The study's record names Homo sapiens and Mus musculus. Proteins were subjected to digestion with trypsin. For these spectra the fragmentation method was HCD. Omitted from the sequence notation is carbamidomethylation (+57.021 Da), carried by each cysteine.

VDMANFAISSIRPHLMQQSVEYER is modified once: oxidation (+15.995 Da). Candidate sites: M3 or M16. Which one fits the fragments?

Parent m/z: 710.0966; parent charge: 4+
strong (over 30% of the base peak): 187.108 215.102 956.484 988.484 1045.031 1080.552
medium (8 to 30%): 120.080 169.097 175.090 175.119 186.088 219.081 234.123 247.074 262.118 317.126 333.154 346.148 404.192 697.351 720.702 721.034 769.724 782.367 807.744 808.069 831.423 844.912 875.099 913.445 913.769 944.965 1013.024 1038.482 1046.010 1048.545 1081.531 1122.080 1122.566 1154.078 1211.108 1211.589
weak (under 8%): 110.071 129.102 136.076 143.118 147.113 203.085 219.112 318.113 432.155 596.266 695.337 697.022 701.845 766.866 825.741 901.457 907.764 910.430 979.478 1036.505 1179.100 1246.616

M16 bears the modification, and the peptide is VDMANFAISSIRPHLM[Oxidation]QQSVEYER. The modification must be on M16, not on M3, to fit y16^2 at 988.484, y17^2 at 1045.031 and y18^2 at 1080.552.

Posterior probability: 99%
Assigned peaks:
110.07,imm. H
120.08,imm. F
136.08,imm. Y
175.09,internal-MA-CO
175.12,y1
186.09,internal-AN
187.11,a2
203.09,internal-MA
215.10,b2
219.08,internal-DM-CO
219.11,internal-FA
234.12,internal-NF-CO
247.07,internal-DM
262.12,internal-NF
317.13,internal-MAN
318.11,internal-DMA
333.15,internal-ANF
346.15,b3
404.19,internal-ANFA
432.16,internal-DMAN
596.27,y4
695.34,y5
697.02,y17^3
697.35,y17^3 M+1
720.70,y18^3
721.03,y18^3 M+1
766.87,y12^2
769.72,y19^3
782.37,y6
807.74,y20^3
831.42,y21^3
844.91,y13^2
875.10,y22^3
901.46,y14^2
910.43,y7
913.45,y23^3
944.97,y15^2
956.48,y16-CH4SO^2
979.48,y16-H2O^2
988.48,y16^2
1036.51,y17-NH3^2
1038.48,y8
1045.03,y17^2
1048.55,y18-CH4SO^2
1080.55,y18^2
1122.08,y19-CH4SO^2
1154.08,y19^2
1179.10,y20-CH4SO^2
1211.11,y20^2
1246.62,y21^2